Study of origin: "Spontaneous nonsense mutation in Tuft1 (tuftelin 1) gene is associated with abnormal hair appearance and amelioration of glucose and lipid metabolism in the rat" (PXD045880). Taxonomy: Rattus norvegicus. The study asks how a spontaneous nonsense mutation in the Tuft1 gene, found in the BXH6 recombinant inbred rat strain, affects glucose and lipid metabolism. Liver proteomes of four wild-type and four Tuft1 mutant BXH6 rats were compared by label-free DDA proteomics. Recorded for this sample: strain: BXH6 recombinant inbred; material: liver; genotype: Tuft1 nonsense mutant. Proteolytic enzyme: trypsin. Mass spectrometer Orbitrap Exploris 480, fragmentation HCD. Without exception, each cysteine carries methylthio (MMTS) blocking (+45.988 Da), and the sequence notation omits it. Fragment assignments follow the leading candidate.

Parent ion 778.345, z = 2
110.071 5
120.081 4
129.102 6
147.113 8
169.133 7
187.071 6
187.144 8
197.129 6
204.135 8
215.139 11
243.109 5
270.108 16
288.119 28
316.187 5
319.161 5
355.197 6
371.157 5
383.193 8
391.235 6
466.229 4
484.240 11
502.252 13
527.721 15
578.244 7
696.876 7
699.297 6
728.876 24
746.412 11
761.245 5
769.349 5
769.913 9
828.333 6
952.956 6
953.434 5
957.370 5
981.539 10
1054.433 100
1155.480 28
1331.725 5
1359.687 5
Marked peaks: y1 (147.113), y5 (699.297), y6 (828.333), y8 (1054.433), y8^2 (527.721), y9 (1155.480), y9^2 (578.244), b2 (187.071), b3 (288.119), b5 (502.252), y1-H2O (129.102), b3-H2O (270.108), b4-H2O (383.193), b5-H2O (484.240), internal TL-CO (187.144), internal TL-H2O (197.129), internal TL (215.139), internal TLT (316.187), imm F (120.081)
First choice: ADTLTPEECQQFK
Reliability: high
Mods: only the fixed ones; Elemental formula: C65H102N16O24S2; Share of listed intensity explained: 66%; Backbone bonds with an ion: 7 of 12; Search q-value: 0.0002; Measured neutral mass: 1554.675 Da; Stretches of unproven order: A1-D2, P6-E7, C9-F12